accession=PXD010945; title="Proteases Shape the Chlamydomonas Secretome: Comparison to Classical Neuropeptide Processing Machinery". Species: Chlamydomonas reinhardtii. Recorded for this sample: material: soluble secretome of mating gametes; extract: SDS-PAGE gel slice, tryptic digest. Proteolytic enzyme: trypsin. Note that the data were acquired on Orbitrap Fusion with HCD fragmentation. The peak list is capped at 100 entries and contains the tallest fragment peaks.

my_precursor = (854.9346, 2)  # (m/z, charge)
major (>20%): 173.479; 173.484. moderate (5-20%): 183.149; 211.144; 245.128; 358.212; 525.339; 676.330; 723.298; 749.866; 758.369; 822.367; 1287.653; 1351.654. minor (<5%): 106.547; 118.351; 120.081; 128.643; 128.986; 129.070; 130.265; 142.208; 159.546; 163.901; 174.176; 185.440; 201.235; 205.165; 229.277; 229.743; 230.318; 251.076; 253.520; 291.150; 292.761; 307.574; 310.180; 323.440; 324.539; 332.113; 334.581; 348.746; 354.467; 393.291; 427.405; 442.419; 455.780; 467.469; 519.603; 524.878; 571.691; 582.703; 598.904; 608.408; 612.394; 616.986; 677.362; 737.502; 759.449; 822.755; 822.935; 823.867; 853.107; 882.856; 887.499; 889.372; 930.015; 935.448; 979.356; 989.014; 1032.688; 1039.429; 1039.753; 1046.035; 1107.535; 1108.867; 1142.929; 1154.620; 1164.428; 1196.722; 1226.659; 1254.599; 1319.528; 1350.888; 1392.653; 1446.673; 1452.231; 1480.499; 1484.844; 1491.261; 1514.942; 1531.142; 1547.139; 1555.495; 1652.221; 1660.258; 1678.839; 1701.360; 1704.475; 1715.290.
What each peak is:
723.298	y6
822.367	y7 +V
935.448	y8 +I
1107.535	y10 +TA
1254.599	y11 +F
1351.654	y12 +P
676.330	y12²⁺
749.866	y13²⁺ +F
211.144	b2 +PI
358.212	b3 +F
887.499	b8
758.369	y7-CH4SO
1287.653	y12-CH4SO
1154.620	b11-NH3
183.149	a2
822.935	precursor-CH4SO²⁺
120.081	imm(F)
Proposed peptide: PIFPFTAIVGQDEM[Oxidation]K
Assignment confidence: firm
PTMs: oxidation on M14; Molecular formula: C79H121N17O23S; Mass error: +0.3 ppm